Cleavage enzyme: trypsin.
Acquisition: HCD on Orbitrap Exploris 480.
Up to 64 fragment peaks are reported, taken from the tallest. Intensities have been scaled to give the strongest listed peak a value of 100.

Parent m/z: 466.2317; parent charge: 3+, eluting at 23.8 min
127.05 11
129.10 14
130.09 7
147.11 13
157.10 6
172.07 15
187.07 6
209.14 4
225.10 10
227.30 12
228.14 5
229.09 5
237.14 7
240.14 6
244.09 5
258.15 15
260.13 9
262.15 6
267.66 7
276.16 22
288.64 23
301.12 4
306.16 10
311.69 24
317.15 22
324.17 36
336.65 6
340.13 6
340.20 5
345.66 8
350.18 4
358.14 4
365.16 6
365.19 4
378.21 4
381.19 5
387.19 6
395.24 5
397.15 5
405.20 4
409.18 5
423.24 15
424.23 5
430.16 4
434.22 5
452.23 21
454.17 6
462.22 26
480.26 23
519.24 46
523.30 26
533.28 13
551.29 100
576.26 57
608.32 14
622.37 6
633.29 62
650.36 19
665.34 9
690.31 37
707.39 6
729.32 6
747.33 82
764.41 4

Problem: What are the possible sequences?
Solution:
1. VSHVGAVGGGGGGEEK - 99%

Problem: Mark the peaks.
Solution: 129.10 is y1-H2O+, 130.09 is y1-NH3+, 147.11 is y1+, 157.10 is VG internal, 172.07 is GGG internal, 187.07 is GE internal, 209.14 is HV-CO internal, 225.10 is SH internal, 228.14 is VGA internal, 229.09 is GGGG internal, 237.14 is HV internal, 244.09 is GGE internal, 258.15 is y2-H2O+, 260.13 is y5++, 276.16 is y2+, 288.64 is y6++, 301.12 is GGGE internal, 306.16 is b3-H2O+, 317.15 is y7++, 324.17 is b3+, 336.65 is y8-H2O++, 345.66 is y8++, 365.16 is y9-H2O++, 365.19 is HVGA internal, 381.19 is SHVG internal, 387.19 is y3-H2O+, 395.24 is a4+, 405.20 is y3+, 423.24 is b4+, 462.22 is y4+, 480.26 is b5+, 519.24 is y5+, 523.30 is a6+, 533.28 is b6-H2O+, 551.29 is b6+, 576.26 is y6+, 622.37 is a7+, 633.29 is y7+, 650.36 is b7+, 690.31 is y8+, 707.39 is b8+, 729.32 is y9-H2O+, 747.33 is y9+, 764.41 is b9+

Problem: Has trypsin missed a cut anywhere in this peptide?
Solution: It has none.

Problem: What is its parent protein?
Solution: (thale cress) hypothetical protein (AT9943_LOCUS9247, A0A7G2EGW6), residues 492 to 507; number of other genes with the same peptide: 5.

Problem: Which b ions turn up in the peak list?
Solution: b3, b4, b5, b6, b7, b8 and b9.